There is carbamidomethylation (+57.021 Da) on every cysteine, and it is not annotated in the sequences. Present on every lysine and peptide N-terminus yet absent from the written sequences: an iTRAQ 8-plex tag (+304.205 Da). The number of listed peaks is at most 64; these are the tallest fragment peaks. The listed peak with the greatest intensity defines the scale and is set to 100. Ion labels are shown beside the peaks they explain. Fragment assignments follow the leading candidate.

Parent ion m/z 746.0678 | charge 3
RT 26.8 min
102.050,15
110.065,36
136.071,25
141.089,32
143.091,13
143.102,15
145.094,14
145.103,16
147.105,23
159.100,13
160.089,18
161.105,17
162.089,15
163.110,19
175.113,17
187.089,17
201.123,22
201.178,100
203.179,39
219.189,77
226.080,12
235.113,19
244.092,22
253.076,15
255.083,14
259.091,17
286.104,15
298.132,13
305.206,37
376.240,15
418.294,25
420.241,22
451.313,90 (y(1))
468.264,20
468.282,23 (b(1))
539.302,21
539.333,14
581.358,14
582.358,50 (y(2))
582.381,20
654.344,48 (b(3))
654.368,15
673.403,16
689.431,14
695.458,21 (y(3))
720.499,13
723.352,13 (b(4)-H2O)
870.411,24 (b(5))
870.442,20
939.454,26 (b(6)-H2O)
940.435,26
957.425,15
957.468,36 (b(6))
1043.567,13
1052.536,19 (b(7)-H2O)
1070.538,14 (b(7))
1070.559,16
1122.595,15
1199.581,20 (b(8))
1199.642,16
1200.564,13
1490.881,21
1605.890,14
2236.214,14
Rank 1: YADSESLEVNEIMK
Probability: 0.99
Modified residues: only the fixed ones | Elemental formula: C83[13C]14H158N22[15N]2O33S | Matched intensity: 26% | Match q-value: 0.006 | Protein: (-)-germacrene D synthase (Ahy_A08g040060, A0A445BY29) | Residues: 39-52 | Protein's organism: Arachis hypogaea | Observed mass: 2235.182 Da

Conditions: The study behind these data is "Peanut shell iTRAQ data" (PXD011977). The sample under study is from Arachis hypogaea. Sample conditions: run type: fraction series; material: shell; extract: high-pH reversed-phase peptide fraction; itraq channels: mixed treatment conditions. The sample was digested using trypsin. What were the spectra measured on? TripleTOF 5600.